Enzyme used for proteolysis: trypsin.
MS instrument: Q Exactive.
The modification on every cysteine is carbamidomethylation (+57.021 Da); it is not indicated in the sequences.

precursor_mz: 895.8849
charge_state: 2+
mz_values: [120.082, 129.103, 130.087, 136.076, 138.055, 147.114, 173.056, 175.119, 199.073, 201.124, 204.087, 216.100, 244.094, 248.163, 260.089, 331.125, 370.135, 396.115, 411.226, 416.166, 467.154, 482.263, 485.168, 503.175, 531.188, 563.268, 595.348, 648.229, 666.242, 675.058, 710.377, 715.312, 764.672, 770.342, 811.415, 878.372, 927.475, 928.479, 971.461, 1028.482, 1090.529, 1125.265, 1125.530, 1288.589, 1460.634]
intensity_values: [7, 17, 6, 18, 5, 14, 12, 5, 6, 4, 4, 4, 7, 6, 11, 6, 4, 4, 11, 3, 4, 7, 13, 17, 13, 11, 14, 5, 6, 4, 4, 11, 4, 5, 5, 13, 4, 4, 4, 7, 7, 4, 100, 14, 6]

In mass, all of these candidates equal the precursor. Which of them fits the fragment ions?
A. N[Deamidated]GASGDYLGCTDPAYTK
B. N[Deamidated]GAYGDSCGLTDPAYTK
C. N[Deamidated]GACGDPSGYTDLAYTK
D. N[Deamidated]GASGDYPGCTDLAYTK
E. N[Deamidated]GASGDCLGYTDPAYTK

Answer: D

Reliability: 0.99
Fragment ions: 129.103 is y1-18 | 130.087 is y1-17 | 136.076 is immonium Y | 147.114 is y1 | 173.056 is b2 | 216.100 is a3 | 244.094 is b3 | 248.163 is y2 | 260.089 is SGD internal | 331.125 is b4 | 370.135 is b5-18 | 411.226 is y3 | 482.263 is y4 | 485.168 is b6-18 | 503.175 is b6 | 531.188 is PGCTD internal | 563.268 is y10^2 | 595.348 is y5 | 648.229 is b7-18 | 666.242 is b7 | 710.377 is y6 | 811.415 is y7 | 971.461 is y8 | 1028.482 is y9 | 1125.530 is y10 | 1288.589 is y11 | 1460.634 is y13